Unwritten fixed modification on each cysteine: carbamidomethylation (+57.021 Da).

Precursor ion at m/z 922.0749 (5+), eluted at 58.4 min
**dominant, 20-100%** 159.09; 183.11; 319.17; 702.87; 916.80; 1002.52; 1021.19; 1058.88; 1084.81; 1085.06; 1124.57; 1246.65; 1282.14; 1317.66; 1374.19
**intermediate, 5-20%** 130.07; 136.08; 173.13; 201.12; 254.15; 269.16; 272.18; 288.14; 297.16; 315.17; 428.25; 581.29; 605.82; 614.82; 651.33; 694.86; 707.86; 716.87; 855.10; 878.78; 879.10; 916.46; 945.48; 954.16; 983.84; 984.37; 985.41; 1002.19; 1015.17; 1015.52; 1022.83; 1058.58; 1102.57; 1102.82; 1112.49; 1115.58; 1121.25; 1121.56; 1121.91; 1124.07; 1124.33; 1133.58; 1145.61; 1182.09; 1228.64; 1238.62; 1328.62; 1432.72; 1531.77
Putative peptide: ISAPQERLYSTWIGGSILASLDTFKKMWVSKKEYEEDGSR
Confidence: 0.90
Modified residues: none | Precursor error: +3.6 ppm | Matched intensity: 68% | Cleavages seen: 16 of 39 | Source protein: Beta-centractin (ACTR1B, P42025) | Protein positions: 330-369 | Order not shown by the fragments: I1-S2, A3-Y9, G15-S16, T23-K31, K32-D37, G38-R40
Fragment assignments: [(1021.19, "y27(3+)"), (159.09, "imm. W"), (1058.88, "y28(3+)"), (1002.52, "y26(3+) isotope"), (916.80, "y23(3+) isotope"), (1124.57, "y18(2+)"), (1282.14, "y21(2+)"), (319.17, "y3"), (1317.66, "y22(2+)"), (183.11, "b2-H2O"), (1374.19, "y23(2+)"), (1246.65, "b11"), (707.86, "b12-H2O(2+)"), (254.15, "b3-H2O"), (916.46, "y23(3+)"), (1112.49, "y9"), (878.78, "y22(3+)"), (1432.72, "b12"), (1182.09, "y19(2+)"), (1058.58, "b9"), (1002.19, "y26(3+)"), (1115.58, "y18-H2O(2+)"), (297.16, "internal APQ"), (201.12, "b2"), (1228.64, "b11-H2O"), (614.82, "b11-H2O(2+)"), (1238.62, "y20(2+)"), (136.08, "imm. Y"), (173.13, "a2"), (1145.61, "b10"), (954.16, "y24(3+)"), (315.17, "internal IGGS"), (855.10, "y21(3+)"), (288.14, "internal TW"), (716.87, "b12(2+)")]

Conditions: This one is from Homo sapiens. For digestion, trypsin was used. MS2 fragmentation method: HCD.